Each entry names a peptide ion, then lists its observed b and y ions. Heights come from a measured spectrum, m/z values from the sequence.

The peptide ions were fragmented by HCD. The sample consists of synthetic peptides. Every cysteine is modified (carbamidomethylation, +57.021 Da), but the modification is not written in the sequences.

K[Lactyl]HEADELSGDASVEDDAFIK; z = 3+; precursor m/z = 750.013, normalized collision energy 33
147.113(30) y1
260.197(26) y2
327.148(7) b5^2+
338.182(35) b2
391.669(6) b6^2+
407.265(14) y3
467.225(16) b3
478.302(20) y4
491.727(11) b8^2+
538.262(13) b4
577.752(12) b10^2+
593.329(18) y5
653.289(29) b5
708.356(25) y6
782.332(100) b6
837.399(96) y7
895.416(71) b7
936.467(42) y8
982.448(14) b8
1023.499(53) y9
1154.496(28) b10

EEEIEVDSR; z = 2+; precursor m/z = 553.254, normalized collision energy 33
175.119(100) y1
259.092(25) b2
262.151(91) y2
377.178(37) y3
388.135(8) b3
476.246(40) y4
605.289(96) y5
718.373(41) y6
847.416(36) y7
976.458(5) y8

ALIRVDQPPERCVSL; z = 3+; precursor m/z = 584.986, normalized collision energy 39
132.102(37) y1
185.128(17) b2
219.134(29) y2
298.213(2) b3
430.718(4) y7^2+
454.314(11) b4
479.245(10) y8^2+
553.382(4) b5
634.334(6) y5
638.362(30) b11^2+
668.409(100) b6
718.377(20) b12^2+
728.372(3) y12^2+
763.377(5) y6
767.912(5) b13^2+
784.914(6) y13^2+
796.468(53) b7
811.428(4) b14^2+
860.429(42) y7
957.482(14) y8
1085.541(1) y9
1119.616(4) b10

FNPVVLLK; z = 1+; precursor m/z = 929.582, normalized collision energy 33
147.113(16) y1
260.197(15) y2
262.119(76) b2
359.171(33) b3
373.281(46) y3
458.240(86) b4
472.349(50) y4
557.308(100) b5
668.471(81) y6
670.392(61) b6
782.513(6) y7
783.476(16) b7

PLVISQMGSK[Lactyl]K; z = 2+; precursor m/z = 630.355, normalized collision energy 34
147.113(100) y1
211.144(86) b2
310.213(36) b3
347.229(12) y2
491.282(13) y4
622.323(18) y5
837.413(45) y7
950.498(43) y8
1049.566(32) y9
1162.650(10) y10